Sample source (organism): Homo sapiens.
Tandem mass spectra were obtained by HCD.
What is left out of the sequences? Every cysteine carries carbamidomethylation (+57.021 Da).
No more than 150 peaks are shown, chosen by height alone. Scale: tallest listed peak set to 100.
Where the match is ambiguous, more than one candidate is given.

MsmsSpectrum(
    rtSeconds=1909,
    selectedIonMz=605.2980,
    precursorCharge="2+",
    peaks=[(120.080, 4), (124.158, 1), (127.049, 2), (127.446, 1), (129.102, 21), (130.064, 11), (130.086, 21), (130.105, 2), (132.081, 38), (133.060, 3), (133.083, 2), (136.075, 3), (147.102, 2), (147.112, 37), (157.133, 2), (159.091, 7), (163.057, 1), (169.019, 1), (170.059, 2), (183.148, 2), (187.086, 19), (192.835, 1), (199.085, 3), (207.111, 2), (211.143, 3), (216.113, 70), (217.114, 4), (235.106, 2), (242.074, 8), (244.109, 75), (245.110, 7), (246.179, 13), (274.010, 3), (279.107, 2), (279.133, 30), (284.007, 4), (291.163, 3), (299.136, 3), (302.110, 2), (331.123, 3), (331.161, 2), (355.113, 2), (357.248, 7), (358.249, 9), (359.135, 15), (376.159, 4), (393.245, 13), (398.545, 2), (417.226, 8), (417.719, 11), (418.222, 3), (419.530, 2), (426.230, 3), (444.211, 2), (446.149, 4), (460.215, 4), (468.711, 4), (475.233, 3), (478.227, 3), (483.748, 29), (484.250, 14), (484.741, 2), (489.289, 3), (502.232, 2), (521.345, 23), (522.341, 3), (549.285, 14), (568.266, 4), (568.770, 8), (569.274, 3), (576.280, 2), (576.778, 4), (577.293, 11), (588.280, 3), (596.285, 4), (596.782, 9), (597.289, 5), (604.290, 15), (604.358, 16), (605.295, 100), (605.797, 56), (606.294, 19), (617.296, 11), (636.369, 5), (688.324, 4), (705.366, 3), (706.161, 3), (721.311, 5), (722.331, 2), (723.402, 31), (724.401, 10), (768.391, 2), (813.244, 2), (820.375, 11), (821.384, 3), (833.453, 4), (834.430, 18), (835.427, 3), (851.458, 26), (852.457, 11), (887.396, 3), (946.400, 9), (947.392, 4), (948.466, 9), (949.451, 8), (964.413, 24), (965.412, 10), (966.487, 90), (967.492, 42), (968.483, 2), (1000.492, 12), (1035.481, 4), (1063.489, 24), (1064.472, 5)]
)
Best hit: GWDQSDKFVK
Conf.: secure
Modifications: none; Molecular formula: C55H80N14O17; Error: -0.9 ppm; Intensity explained: 72%; Backbone bonds with an ion: 8 of 9; From protein: Calcyclin-binding protein (CACYBP, Q9HB71); Location: 79-88; Order not fixed by the main ion series: G1-W2
Ions assigned:
- 605.30: precursor^2
- 966.49: y8
- 244.11: b2
- 216.11: a2
- 605.80: precursor^2 M+1
- 967.49: y8 M+1
- 147.11: y1
- 723.40: y6
- 483.75: y8^2
- 851.46: y7
- 1063.49: b9
- 964.41: b8
- 521.35: y4
- 130.09: y1-17
- 129.10: y1-18
- 606.29: precursor^2 M+2
- 834.43: y7-17
- 359.14: b3
- 484.25: y8^2 M+1
- 246.18: y2
- 393.25: y3
- 417.72: y7-17^2
- 852.46: y7 M+1
- 724.40: y6 M+1
- 965.41: b8 M+1
- 946.40: b8-18
- 948.47: y8-18
- 596.78: precursor-17^2
- 949.45: y8-17
- 417.23: y7-18^2
- 159.09: imm W
- 245.11: b2 M+1
- 597.29: precursor-17^2 M+1
- 636.37: y5
- 446.15: internal-DQSD
- 217.11: a2 M+1
- 596.29: precursor-18^2
- 568.27: y9-17^2
- 833.45: y7-18
- 120.08: imm F
- 1035.48: a9
- 426.23: y7^2
- 475.23: y8-17^2
- 418.22: y7-17^2 M+1
- 835.43: y7-17 M+1
- 478.23: internal-SDKF
- 331.12: internal-DQS
- 331.16: internal-SDK
- 130.11: y1-18 M+1